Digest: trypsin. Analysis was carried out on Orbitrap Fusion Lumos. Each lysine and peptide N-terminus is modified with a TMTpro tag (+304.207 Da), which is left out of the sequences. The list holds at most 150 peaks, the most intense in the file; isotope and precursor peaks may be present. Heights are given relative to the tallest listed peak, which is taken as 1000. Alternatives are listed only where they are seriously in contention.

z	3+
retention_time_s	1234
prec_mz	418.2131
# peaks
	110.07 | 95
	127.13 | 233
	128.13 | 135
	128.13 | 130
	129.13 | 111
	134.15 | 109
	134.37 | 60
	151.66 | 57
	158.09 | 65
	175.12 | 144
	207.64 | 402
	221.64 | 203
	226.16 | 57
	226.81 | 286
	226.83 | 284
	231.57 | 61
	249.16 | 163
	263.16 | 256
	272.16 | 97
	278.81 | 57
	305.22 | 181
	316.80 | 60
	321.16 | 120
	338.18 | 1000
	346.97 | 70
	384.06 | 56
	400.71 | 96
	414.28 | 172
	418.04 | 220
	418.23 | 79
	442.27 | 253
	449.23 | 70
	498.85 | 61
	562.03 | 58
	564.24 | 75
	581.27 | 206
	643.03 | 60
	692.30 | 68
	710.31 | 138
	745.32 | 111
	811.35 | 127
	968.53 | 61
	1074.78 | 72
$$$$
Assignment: HTEQDYR
Probability: 0.99
Modified residues: only the fixed ones
Monoisotopic mass: 1251.6169 Da
Precursor mass error: +0.5 ppm
Bonds covered: 6 of 6
Neutral mass: 1251.617 Da
Order not shown by the fragments: none
Peak identities:
* 110.07 = immonium H
* 127.13 = tag reporter
* 128.13 = tag reporter
* 128.13 = tag reporter
* 129.13 = tag reporter
* 134.15 = tag reporter
* 158.09 = y1-NH3
* 175.12 = y1
* 221.64 = b1(2+)
* 263.16 = b2-H2O(2+)
* 272.16 = b2(2+)
* 305.22 = intact tag
* 321.16 = y2-NH3
* 338.18 = y2
* 400.71 = b4(2+)
* 414.28 = a1
* 442.27 = b1
* 449.23 = b5-H2O(2+)
* 564.24 = y4-NH3
* 581.27 = y4
* 692.30 = y5-H2O
* 710.31 = y5
* 811.35 = y6